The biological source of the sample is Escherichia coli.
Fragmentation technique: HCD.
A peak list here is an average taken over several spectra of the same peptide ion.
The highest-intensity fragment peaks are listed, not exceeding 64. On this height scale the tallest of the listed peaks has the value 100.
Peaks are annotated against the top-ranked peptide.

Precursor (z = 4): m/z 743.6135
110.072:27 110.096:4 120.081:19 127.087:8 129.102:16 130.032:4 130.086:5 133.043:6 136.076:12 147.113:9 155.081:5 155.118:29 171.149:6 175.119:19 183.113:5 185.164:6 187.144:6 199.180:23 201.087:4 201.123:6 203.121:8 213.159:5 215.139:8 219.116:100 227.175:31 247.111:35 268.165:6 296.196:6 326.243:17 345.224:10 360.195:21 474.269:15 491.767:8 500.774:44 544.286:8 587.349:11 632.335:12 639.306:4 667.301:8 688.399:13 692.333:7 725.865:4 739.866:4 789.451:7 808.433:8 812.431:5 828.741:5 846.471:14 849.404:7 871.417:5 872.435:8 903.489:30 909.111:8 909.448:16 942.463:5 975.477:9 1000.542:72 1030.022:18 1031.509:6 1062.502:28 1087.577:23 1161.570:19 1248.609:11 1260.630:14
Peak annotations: 175.119 -> y1 +R, 345.224 -> y3 +AV, 474.269 -> y4 +E, 587.349 -> y5 +I, 688.399 -> y6 +T, 789.451 -> y7 +T, 846.471 -> y8 +G, 903.489 -> y9 +G, 1000.542 -> y10 +P, 500.774 -> y10^2, 1087.577 -> y11 +S, 544.286 -> y11^2, 1030.022 -> y20^2, 871.417 -> y25^3, 909.111 -> y26^3 +L, 247.111 -> b2 +M[+15.9949]V, 360.195 -> b3 +L, 491.767 -> y10-H2O^2, 183.113 -> b2-CH4SO, 296.196 -> b3-CH4SO, 849.404 -> b8-CH4SO, 219.116 -> a2, 127.087 -> PG-CO internal, 155.081 -> PG internal, 185.164 -> VL-CO internal, 187.144 -> TI-CO internal, 201.087 -> EA internal, 213.159 -> VL internal, 215.139 -> TI internal, 110.072 -> immonium H, 133.043 -> immonium C(cam), 909.448 -> y26^3 M+1
Top hit: M[+15.9949]VLETGEHPGALKDMVC[+57.0215]SPGGTTIEAVR, probability 90%
PTMs: oxidation on M1 and carbamidomethylation on C17; Share of listed intensity explained: 62%; Bonds covered: 13 of 27; From protein: Pyrroline-5-carboxylate reductase (proC, P0A9L8); Residues: 214-241; Organism: Escherichia coli; Residues whose order the peaks leave open: M1-V2, E4-H8, P9-C17, A26-V27